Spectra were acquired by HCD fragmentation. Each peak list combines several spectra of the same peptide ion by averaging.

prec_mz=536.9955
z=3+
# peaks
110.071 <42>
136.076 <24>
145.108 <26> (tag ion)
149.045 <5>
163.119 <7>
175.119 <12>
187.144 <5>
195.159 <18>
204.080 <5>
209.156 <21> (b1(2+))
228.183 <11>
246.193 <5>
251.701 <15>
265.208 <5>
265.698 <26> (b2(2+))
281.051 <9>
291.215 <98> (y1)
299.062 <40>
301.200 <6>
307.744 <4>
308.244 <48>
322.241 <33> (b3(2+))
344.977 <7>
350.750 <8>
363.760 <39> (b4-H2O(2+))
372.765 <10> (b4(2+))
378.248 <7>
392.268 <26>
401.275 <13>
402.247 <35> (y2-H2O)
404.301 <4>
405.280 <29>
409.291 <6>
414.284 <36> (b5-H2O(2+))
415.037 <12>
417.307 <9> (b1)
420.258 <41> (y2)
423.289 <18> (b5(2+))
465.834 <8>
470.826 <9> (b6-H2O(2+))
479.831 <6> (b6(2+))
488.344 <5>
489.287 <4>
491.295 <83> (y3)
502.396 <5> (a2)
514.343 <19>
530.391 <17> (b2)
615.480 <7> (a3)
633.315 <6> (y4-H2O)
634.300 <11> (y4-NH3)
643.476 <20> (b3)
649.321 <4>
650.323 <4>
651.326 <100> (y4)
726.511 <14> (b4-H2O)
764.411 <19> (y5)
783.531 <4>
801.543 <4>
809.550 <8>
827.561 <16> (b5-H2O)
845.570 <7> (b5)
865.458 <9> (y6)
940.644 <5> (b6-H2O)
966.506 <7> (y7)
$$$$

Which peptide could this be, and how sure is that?
[iTRAQ4plex]-K[iTRAQ4plex]LITTLC[Carbamidomethyl]AEK[iTRAQ4plex]
Est. probability: 99%

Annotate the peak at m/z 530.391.
For m/z 530.391, the assignment is b2: the first 2 residues (KL), charge 1+.

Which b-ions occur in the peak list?
b1, b2, b3, b4, b5 and b6.